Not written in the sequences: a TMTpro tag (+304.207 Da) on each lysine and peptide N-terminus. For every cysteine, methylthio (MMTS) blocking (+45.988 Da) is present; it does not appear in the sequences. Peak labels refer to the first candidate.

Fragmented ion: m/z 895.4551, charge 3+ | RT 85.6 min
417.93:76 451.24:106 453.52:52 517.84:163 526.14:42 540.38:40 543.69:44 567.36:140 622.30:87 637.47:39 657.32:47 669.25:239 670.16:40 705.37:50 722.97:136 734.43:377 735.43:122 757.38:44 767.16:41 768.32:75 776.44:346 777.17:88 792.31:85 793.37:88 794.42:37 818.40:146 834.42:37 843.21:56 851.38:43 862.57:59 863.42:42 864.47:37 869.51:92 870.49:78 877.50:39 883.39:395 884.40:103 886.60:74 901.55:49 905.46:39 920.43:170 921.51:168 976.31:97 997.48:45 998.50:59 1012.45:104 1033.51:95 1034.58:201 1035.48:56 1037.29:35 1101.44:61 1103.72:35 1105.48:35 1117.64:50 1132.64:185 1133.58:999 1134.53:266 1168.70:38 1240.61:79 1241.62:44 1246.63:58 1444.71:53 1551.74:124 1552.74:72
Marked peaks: 1133.58 [b8] | 883.39 [y5] | 734.43 [y4] | 776.44 [y11^2] | 1134.53 [b8 iso1] | 1034.58 [b7] | 517.84 [b7^2] | 567.36 [b8^2] | 722.97 [b11^2] | 1551.74 [y11] | 735.43 [y4 iso1] | 451.24 [y1] | 1012.45 [y6] | 884.40 [y5 iso1] | 976.31 [b15^2] | 1240.61 [y8] | 1552.74 [y11 iso1] | 1035.48 [b7 iso1] | 1444.71 [b11] | 705.37 [b4] | 1117.64 [b18^2] | 901.55 [b14^2] | 1241.62 [y8 iso1] | 905.46 [b6] | 637.47 [y3] | 877.50 [a6] | 834.42 [b5]
Suggested sequence: GPFVEAEVPDVDLECPDAK (99%)
Mods: only the fixed ones
Chemical formula: C106[13C]14H188N22[15N]4O38S2
Precursor mass error: +2.4 ppm
Intensity explained: 61%
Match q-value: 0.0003
Protein: Neuroblast differentiation-associated protein AHNAK (AHNAK, Q09666)
Residues: 1819-1837
Species: Homo sapiens
Residues whose order the peaks leave open: G1-V4, P9-V11, D12-L13, D17-A18

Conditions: Species: Homo sapiens. Conditions of this sample: strain: neuroblastoma cell line expressing inducible ALK-BirA*; material: cells; extract: streptavidin pull-down of biotinylated proteins. Peptides were produced with trypsin as the protease. The mass spectrometer used was Orbitrap Fusion Lumos, with CID as the fragmentation method. Expect fragment mass errors of up to 0.5 m/z.